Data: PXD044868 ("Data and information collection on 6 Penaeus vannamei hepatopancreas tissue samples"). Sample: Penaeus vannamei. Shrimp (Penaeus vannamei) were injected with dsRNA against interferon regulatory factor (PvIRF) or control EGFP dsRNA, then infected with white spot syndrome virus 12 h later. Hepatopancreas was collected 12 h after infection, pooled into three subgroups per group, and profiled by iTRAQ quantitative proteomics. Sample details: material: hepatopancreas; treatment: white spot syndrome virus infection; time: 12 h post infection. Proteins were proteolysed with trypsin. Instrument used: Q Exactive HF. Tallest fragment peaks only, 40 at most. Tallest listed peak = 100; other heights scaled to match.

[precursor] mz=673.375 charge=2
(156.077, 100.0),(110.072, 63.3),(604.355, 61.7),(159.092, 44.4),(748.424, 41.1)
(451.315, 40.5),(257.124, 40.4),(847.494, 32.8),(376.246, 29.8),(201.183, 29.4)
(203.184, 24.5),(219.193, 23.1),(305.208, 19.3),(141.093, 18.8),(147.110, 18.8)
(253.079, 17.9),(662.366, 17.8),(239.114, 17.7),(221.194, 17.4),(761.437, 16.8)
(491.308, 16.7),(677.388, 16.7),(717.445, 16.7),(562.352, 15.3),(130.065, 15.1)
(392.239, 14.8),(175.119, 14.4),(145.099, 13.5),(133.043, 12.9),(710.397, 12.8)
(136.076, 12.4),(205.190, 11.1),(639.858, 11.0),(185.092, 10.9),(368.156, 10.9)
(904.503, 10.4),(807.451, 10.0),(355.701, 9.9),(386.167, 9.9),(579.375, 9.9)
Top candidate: [iTRAQ8plex]-SVWAVIETH [high]
Mods: an iTRAQ 8-plex tag on the N-terminus; Chemical formula: C55[13C]7H96N15[15N]O17; Backbone bonds with an ion: 8 of 8; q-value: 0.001; Organism: Penaeus vannamei; Residues whose order the peaks leave open: none
Peak assignments:
* 110.072 = immonium H
* 156.077 = y1
* 159.092 = immonium W
* 239.114 = y2-H2O
* 257.124 = y2
* 368.156 = y3-H2O
* 386.167 = y3
* 392.239 = b1
* 491.308 = b2
* 677.388 = b3
* 748.424 = b4
* 847.494 = b5